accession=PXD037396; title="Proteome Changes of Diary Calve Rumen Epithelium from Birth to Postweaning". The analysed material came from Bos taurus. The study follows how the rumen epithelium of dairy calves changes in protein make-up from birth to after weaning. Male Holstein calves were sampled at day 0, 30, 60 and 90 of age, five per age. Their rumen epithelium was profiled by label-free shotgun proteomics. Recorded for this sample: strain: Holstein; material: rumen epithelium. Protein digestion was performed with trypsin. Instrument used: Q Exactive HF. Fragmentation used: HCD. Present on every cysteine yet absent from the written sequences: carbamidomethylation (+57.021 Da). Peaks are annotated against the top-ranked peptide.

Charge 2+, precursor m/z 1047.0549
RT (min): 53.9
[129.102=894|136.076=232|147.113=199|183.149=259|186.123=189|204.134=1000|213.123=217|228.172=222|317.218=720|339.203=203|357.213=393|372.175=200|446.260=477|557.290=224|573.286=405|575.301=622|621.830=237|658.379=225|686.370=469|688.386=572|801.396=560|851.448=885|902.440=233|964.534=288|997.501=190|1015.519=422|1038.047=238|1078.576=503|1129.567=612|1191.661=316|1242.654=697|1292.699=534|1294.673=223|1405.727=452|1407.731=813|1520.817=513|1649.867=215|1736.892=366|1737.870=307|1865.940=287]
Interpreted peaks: 147.113 (y1), 204.134 (y2), 317.218 (y3), 446.260 (y4), 575.301 (y5), 688.386 (y6), 851.448 (y7), 964.534 (y8), 1078.576 (y9), 1191.661 (y10), 1292.699 (y11), 1407.731 (y12), 1520.817 (y13), 1649.867 (y14), 1736.892 (y15), 1865.940 (y16), 228.172 (b2), 357.213 (b3), 573.286 (b5), 686.370 (b6), 801.396 (b7), 902.440 (b8), 1015.519 (b9), 1129.567 (b10), 1242.654 (b11), 621.830 (b11++), 1405.727 (b12), 129.102 (y1-H2O), 186.123 (y2-H2O), 557.290 (y5-H2O), 339.203 (b3-H2O), 658.379 (a6), 1038.047 (parent-H2O++), 372.175 (internal LEE), 136.076 (imm. Y)
Potential peptides:
1. KVESEIDTLNIYLEELGK - secure
PTMs: none; Formula: C93H153N21O33; Theoretical neutral mass: 2092.0940 Da; Precursor mass error: +0.6 ppm; Intensity explained: 93%; Bond coverage: 16 of 17; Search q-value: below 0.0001; From protein: Alpha-2-macroglobulin like 1 (A2ML1, F1MB32); Protein positions: 1397-1414; Stretches of unproven order: K1-V2